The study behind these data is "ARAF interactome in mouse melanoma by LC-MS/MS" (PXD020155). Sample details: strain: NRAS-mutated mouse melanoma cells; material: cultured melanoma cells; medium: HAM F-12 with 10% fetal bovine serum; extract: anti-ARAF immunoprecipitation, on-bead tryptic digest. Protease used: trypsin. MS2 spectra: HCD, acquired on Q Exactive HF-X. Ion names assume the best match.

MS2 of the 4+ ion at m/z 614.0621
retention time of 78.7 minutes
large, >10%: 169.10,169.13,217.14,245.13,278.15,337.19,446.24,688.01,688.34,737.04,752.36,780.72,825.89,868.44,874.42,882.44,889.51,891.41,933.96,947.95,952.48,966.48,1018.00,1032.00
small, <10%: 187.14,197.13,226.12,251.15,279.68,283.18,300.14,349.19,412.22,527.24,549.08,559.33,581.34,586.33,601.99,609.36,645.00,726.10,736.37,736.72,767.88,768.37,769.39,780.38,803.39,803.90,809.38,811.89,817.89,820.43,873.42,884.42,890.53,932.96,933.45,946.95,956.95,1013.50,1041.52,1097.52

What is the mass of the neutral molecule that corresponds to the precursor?
First m/z − 1.00728, then × 4: 2452.219 Da.

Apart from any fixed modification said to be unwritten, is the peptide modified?
The answer is no.

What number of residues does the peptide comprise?
It contains 23 residues.

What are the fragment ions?
278.15 y2 +MK
349.19 y3 +A
446.24 y4 +P
559.33 y5 +L
820.43 y8 +GGF
601.99 y18³⁺
645.00 y19³⁺ +E
688.01 y20³⁺ +E
737.04 y21³⁺ +F
780.72 y22³⁺ +M
245.13 b2 +LM
767.88 b14²⁺
874.42 b17²⁺ +VGG
947.95 b18²⁺ +F
217.14 a2
169.10 internal-PA
300.14 internal-PAM
688.34 y20³⁺ isotope

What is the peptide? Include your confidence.
LMFEELRNACRGGGVGGFLPAMK (confident)

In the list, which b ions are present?
b2, b14, b17 and b18.

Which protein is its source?
RNA-splicing ligase RtcB homolog (Rtcb, Q99LF4), residues 45 to 67.